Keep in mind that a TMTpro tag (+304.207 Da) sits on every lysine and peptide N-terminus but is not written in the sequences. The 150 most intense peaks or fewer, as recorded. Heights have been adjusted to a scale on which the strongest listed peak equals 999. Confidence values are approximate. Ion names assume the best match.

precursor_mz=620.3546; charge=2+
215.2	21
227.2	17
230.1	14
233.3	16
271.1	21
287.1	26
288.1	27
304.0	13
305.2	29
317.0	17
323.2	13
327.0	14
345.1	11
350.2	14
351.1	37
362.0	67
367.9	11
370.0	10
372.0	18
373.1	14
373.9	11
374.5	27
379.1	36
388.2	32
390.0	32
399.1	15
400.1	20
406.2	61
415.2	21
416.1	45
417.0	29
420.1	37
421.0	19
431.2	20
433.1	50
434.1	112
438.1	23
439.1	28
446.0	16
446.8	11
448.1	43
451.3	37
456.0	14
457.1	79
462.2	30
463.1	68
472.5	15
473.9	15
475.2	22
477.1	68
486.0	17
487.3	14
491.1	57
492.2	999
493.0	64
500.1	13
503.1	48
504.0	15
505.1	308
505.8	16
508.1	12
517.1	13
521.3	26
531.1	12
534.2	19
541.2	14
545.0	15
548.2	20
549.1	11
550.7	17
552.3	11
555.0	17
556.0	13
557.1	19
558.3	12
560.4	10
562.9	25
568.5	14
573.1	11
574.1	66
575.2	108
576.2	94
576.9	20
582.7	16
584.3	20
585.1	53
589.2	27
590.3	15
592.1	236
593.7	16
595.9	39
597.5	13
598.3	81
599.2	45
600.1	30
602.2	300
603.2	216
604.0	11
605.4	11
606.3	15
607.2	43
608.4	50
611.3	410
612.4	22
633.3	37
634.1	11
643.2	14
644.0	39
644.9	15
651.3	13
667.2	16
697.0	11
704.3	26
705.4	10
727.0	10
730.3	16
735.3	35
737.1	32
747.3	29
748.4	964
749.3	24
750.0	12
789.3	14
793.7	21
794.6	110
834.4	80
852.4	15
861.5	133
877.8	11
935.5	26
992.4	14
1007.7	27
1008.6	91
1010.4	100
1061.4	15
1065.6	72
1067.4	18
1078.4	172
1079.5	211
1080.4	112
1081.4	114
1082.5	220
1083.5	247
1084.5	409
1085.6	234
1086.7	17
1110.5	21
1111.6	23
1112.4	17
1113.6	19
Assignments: y3+ at 379.1 | y4+ at 492.2 | y5+ at 607.2 | y6+ at 735.3 | y7+ at 834.4 | b1+ at 406.2 | b2+ at 505.1 | b3+ at 633.3 | b4+ at 748.4 | b5+ at 861.5 | b6+ at 1008.6 | b7+ at 1065.6 | y4-NH3+ at 475.2 | y5-H2O+ at 589.2 | parent-H2O++ at 611.3 | y4+ M+1 at 493.0 | b4+ M+1 at 749.3
Match: TVQDLFGR
Reliability: 99%
Other candidates: none found
Mods: only the fixed ones; Calculated mass: 1238.6944 Da; Precursor error: +0.2 ppm; Bonds covered: 7 of 7; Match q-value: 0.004; Protein: Stress-70 protein, mitochondrial (Hspa9, P38647); Taxon: Mus musculus; Cleavage: one end was not made by the enzyme; Residues the ladder does not order: none

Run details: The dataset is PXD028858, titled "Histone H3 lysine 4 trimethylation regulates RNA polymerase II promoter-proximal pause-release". Material from Mus musculus was analysed. Recorded for this sample: strain: E14 embryonic stem cells, DPY30-mAID; material: cells; extract: immunoprecipitate; mixed conditions: vehicle (DMSO) 0 h and auxin 8 h; anti-RNA polymerase II and IgG control pull-downs. Proteins were cut into peptides with trypsin. The peptide ions were fragmented by CID; the mass spectrometer was Orbitrap Fusion Lumos. MS2 resolution: low (0.5 m/z tolerance).